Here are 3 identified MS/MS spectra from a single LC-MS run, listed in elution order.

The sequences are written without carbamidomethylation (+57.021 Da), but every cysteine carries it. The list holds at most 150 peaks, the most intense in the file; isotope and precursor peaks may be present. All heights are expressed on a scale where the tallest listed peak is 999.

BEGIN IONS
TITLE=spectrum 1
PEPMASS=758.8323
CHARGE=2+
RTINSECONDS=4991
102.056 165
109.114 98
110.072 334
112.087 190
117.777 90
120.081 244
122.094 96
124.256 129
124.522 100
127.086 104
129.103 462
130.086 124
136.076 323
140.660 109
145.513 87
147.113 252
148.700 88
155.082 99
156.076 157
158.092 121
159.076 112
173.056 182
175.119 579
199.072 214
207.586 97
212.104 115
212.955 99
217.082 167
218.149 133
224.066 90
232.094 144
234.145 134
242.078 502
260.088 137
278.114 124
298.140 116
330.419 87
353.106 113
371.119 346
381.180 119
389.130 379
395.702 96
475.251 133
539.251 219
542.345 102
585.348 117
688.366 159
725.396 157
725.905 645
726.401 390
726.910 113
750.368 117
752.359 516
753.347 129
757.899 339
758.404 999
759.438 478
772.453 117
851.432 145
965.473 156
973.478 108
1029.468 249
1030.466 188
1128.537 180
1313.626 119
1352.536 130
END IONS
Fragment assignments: 147.113 -> y1, 234.145 -> y2, 381.180 -> y3, 539.251 -> y5, 752.359 -> y8, 1029.468 -> y10, 1128.537 -> y11, 173.056 -> b2, 260.088 -> b3, 389.130 -> b4, 129.103 -> y1-H2O, 130.086 -> y1-NH3, 475.251 -> y5-CH4SO, 688.366 -> y8-CH4SO, 851.432 -> y9-CH4SO, 965.473 -> y10-CH4SO, 242.078 -> b3-H2O, 371.119 -> b4-H2O, 1352.536 -> b14-H2O, 232.094 -> a3, 278.114 -> int. YGG, 102.056 -> E immonium, 136.076 -> Y immonium, 1030.466 -> y10+i
Proposed sequence: DGSEVNYGGVGTM(ox)SK (99%)
Chemical formula: C61H97N17O26S
Calculated monoisotopic mass: 1515.6511 Da
Cleavages seen: 9 of 14
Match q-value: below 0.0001

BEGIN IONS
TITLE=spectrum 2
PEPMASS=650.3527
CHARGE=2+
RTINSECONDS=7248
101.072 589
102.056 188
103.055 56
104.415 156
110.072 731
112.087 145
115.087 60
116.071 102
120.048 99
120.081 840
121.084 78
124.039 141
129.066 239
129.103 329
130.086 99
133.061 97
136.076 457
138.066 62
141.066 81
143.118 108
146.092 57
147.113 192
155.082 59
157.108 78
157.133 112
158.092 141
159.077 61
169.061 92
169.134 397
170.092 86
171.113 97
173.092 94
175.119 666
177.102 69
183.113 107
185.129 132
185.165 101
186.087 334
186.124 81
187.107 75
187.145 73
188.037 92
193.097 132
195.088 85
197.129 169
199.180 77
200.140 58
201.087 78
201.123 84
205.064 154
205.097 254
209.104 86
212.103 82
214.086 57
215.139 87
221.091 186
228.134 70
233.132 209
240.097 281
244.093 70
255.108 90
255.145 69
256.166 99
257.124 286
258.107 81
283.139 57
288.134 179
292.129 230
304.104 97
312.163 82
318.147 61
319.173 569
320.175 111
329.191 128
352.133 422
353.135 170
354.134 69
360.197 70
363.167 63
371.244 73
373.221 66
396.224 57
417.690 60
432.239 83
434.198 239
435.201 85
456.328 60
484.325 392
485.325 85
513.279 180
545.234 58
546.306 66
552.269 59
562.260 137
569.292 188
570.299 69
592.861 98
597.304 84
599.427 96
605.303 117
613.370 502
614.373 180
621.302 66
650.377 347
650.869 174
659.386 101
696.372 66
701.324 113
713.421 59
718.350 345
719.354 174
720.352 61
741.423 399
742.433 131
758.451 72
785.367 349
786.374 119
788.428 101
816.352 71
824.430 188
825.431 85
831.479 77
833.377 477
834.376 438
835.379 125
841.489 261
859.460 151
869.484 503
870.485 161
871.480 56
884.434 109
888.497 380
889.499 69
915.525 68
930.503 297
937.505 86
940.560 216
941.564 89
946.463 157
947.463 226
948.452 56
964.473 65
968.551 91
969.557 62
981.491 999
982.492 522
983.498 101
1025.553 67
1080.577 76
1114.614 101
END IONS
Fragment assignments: 175.119 -> y1, 546.306 -> y6, 659.386 -> y7, 788.428 -> y8, 859.460 -> y9, 930.503 -> y10, 1114.614 -> y12, 186.087 -> b2, 257.124 -> b3, 157.108 -> y1-H2O, 169.061 -> b2-NH3, 240.097 -> b3-NH3, 158.092 -> a2, 101.072 -> Q immonium, 102.056 -> E immonium, 112.087 -> R-NH3 immonium
Proposed sequence: GQALAAELAATGAR (90%)
Chemical formula: C54H94N18O19
Calculated monoisotopic mass: 1298.6943 Da
Cleavages seen: 8 of 13
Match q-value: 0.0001

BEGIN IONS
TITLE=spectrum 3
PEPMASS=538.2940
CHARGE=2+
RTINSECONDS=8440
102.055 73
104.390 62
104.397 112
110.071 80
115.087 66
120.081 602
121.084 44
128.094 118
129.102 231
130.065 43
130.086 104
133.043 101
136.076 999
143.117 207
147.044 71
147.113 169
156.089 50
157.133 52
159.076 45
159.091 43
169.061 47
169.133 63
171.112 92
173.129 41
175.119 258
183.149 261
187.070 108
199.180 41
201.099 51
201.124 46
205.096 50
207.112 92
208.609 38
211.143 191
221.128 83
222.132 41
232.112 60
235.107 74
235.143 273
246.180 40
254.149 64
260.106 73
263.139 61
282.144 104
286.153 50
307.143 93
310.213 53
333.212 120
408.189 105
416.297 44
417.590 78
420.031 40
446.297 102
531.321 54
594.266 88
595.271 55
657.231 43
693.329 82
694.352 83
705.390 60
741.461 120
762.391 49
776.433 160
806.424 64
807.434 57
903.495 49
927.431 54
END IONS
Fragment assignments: 147.113 -> y1, 246.180 -> y2, 333.212 -> y3, 446.297 -> y4, 705.390 -> y6, 776.433 -> y7, 187.070 -> b2, 129.102 -> y1-H2O, 130.086 -> y1-NH3, 169.061 -> b2-H2O, 282.144 -> b3-H2O, 102.055 -> a1, 159.076 -> a2, 133.043 -> C(cam) immonium
Proposed sequence: EGLACVLSVK (99%)
Chemical formula: C46H82N12O15S
Calculated monoisotopic mass: 1074.5743 Da
Cleavages seen: 7 of 9
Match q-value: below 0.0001

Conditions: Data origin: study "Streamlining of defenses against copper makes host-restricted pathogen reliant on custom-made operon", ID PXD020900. organism=Bordetella bronchiseptica. The study examines how Bordetella species cope with copper excess. Bacteria grown in Stainer-Scholte medium with or without 2 mM CuSO4 were analysed by shotgun proteomics of soluble and insoluble fractions to find copper-induced proteins. Proteolysis: trypsin. Source instrument: Q Exactive.